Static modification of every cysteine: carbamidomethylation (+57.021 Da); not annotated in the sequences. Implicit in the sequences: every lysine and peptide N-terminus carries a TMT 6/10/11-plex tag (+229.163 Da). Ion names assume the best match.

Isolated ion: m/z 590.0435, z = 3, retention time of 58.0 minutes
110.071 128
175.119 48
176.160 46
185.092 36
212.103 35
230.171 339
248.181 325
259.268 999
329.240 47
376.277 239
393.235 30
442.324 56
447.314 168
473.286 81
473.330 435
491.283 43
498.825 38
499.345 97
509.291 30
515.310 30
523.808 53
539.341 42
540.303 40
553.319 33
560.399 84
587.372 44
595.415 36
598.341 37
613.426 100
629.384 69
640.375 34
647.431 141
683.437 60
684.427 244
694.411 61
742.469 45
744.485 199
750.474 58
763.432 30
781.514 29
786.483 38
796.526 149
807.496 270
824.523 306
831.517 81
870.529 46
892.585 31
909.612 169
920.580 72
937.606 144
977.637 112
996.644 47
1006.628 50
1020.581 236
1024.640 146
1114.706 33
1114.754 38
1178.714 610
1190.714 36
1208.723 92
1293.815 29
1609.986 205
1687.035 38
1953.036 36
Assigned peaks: y1 (376.277) | y2 (447.314) | y3 (560.399) | y4 (647.431) | y5 (744.485) | y6 (831.517) | b2 (515.310) | b5 (824.523) | b6 (937.606) | b7 (1024.640) | b9 (1208.723) | b4-NH3 (694.411) | b5-NH3 (807.496) | b6-NH3 (920.580) | b7-H2O (1006.628) | b9-H2O (1190.714) | a5 (796.526) | a6 (909.612) | a7 (996.644) | intact tag (230.171)
Peptide: ERPVLISPSLAK, probable
Mass error: +3.5 ppm
Explained intensity: 37%
Cleavages seen: 8 of 11
Protein's organism: Bacillus subtilis
Precursor neutral mass: 1767.109 Da
Residues whose order the peaks leave open: E1-R2, P3-L5

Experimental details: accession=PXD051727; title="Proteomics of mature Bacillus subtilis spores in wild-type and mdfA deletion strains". The sample was prepared from Bacillus subtilis PY79. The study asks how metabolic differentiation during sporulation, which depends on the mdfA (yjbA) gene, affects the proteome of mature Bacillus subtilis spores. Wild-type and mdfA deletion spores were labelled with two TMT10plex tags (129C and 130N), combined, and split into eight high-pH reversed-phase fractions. Sample details: strain: PY79; material: mature spores; extract: high pH reversed-phase peptide fraction; fraction: 7. Proteins were cut into peptides with trypsin. Acquisition instrument: Orbitrap Fusion.